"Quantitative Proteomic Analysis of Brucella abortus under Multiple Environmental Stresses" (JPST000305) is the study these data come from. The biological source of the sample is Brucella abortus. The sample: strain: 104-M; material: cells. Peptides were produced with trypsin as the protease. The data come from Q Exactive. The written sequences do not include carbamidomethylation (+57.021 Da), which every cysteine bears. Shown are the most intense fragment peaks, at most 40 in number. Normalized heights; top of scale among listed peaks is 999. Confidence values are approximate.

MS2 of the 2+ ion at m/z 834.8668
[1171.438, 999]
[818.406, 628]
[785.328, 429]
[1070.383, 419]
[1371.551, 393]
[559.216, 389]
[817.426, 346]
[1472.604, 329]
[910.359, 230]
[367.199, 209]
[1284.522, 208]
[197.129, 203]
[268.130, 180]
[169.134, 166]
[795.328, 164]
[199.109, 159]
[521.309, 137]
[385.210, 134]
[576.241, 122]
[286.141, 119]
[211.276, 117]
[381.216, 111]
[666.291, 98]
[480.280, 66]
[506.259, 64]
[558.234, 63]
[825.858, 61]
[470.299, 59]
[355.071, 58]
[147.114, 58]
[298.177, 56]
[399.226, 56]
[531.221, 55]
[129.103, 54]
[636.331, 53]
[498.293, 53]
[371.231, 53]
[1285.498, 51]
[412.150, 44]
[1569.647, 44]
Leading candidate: VPTSITCDECSGSGAK, 99%
Modified residues: only the fixed ones | Elemental formula: C65H109N19O28S2 | Theoretical neutral mass: 1667.7131 Da | Matched intensity: 69% | Protein: Chaperone protein DnaJ (dnaJ, Q57AD6) | Observed mass: 1667.719 Da | Order not shown by the fragments: S11-A15
Peak labels:
147.11,y1
506.26,y6
666.29,y7
795.33,y8
910.36,y9
1070.38,y10
1171.44,y11
1284.52,y12
1371.55,y13
1472.60,y14
1569.65,y15
785.33,y15^2
197.13,b2
298.18,b3
385.21,b4
498.29,b5
129.10,y1-18
367.20,b4-18
480.28,b5-18
169.13,a2
470.30,a5
825.86,parent-18^2
199.11,PT internal
268.13,PTS-18 internal
286.14,PTS internal
399.23,PTSI internal